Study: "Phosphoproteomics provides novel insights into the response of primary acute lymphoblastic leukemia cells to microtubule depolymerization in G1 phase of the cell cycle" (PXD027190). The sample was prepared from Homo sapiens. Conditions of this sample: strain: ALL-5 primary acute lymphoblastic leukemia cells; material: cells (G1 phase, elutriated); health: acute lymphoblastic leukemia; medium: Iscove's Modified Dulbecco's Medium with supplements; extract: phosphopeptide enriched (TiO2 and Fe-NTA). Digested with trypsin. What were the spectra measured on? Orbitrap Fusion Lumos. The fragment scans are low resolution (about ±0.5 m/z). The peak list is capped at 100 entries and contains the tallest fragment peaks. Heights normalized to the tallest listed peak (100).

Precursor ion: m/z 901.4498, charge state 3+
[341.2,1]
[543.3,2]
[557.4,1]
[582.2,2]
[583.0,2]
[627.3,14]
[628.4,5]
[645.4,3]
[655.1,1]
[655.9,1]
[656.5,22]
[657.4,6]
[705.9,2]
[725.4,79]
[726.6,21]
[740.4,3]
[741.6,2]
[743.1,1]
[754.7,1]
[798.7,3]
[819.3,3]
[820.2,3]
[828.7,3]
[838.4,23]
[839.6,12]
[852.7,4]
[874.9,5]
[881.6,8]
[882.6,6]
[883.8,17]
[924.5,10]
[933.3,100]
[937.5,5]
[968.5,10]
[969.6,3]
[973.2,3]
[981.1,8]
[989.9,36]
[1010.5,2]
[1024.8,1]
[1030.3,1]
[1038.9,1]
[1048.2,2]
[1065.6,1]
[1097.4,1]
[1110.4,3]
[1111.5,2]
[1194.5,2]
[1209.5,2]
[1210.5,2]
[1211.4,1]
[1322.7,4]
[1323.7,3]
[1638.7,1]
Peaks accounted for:
b15++ 933.3
y6 725.4
b16++ 989.9
y7 838.4
b4 656.5
y6 isotope 726.6
b14++ 883.8
y6-H3PO4 627.3
b7 968.5
b6 881.6
b4 isotope 657.4
y8 937.5
y7-H3PO4 740.4
b7 isotope 969.6
First choice: [+229.1629]-AQNLPQSPENTDLQVIPGS[+79.9663]QTR [moderate, 65%]; alternatively [+229.1629]-AQNLPQSPENTDLQVIPGSQT[+79.9663]R [very low, 25%]
Positional isomers that this scan does not fully resolve.
Taxon: Homo sapiens